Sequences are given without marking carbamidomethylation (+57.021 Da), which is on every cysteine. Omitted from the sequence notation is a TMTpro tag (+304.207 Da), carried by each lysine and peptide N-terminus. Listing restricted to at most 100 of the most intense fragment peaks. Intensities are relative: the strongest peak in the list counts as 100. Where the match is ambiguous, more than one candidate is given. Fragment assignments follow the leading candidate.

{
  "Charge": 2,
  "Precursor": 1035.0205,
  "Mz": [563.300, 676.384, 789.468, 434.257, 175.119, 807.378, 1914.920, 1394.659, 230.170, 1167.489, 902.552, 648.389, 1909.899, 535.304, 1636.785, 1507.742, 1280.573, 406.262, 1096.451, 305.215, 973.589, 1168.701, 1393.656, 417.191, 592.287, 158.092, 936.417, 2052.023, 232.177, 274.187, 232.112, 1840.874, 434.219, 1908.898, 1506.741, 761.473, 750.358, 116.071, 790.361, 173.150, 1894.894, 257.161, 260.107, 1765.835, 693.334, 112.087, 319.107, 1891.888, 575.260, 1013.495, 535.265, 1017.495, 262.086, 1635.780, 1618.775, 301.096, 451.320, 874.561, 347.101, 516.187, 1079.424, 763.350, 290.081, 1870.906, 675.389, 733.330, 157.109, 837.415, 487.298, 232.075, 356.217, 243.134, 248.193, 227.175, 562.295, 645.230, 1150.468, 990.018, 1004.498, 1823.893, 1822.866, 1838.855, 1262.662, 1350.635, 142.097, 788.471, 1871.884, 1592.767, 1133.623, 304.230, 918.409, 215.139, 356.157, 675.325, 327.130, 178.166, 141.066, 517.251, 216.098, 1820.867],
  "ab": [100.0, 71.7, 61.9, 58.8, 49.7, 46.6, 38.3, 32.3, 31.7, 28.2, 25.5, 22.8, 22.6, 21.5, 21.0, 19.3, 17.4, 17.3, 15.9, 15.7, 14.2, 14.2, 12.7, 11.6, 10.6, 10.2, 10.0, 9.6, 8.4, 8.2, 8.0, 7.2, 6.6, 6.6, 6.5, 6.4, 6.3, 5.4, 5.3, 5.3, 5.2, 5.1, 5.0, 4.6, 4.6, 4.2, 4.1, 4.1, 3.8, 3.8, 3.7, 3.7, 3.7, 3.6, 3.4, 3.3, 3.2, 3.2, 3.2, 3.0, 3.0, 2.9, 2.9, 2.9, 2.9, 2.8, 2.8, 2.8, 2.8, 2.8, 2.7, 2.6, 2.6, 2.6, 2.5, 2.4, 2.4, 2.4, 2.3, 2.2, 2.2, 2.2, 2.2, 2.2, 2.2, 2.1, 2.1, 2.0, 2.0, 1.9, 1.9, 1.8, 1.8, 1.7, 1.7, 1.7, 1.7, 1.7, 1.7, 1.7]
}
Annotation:
y1 +R 175.119
y2 +V 274.187
y3 +C 434.219
y4 +T 535.265
y5 +G 592.287
y6 +T 693.334
y7 +G 750.358
y8 +G 807.378
y9 +E 936.417
y10 +C 1096.451
y11 +A 1167.489
y12 +L 1280.573
y13 +L 1393.656
y14 +I 1506.741
y15 +E 1635.780
b1 +E 434.257
b2 +E 563.300
b3 +I 676.384
b4 +L 789.468
b5 +L 902.552
b6 +A 973.589
b7 +C 1133.623
b8 +E 1262.662
y1-H2O 157.109
y1-NH3 158.092
y2-NH3 257.161
y3-NH3 417.191
y4-H2O 517.251
y5-NH3 575.260
y6-H2O 675.325
y7-NH3 733.330
y9-H2O 918.409
y10-NH3 1079.424
y11-NH3 1150.468
a1 406.262
a2 535.304
a3 648.389
a4 761.473
a5 874.561
internal EI-CO 215.139
internal GGT 216.098
internal IL 227.175
internal AC 232.075
internal CV-CO 232.112
internal EI 243.134
internal CV 260.107
internal TC 262.086
internal CE 290.081
internal GTC-H2O 301.096
internal GTC 319.107
internal CEG 347.101
internal EIL 356.217
imm(R-NH3) 112.087
intact tag 305.215
Top candidate: EEILLACEGGTGTCVR - confident
PTMs: only the fixed ones; Molecular formula: C79[13C]7H146N22[15N]2O30S2; Theoretical neutral mass: 2068.0254 Da; Error: +0.5 ppm; Cleavages seen: 15 of 15; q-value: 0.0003; Source protein: Adipose-secreted signaling protein (ADISSP, Q9GZN8); Protein's organism: Homo sapiens; Measured neutral mass: 2068.026 Da; Stretches of unproven order: none

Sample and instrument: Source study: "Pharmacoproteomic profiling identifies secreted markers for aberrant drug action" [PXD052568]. Sample: Homo sapiens. Experimental condition: strain: HepaRG. The digestion used trypsin.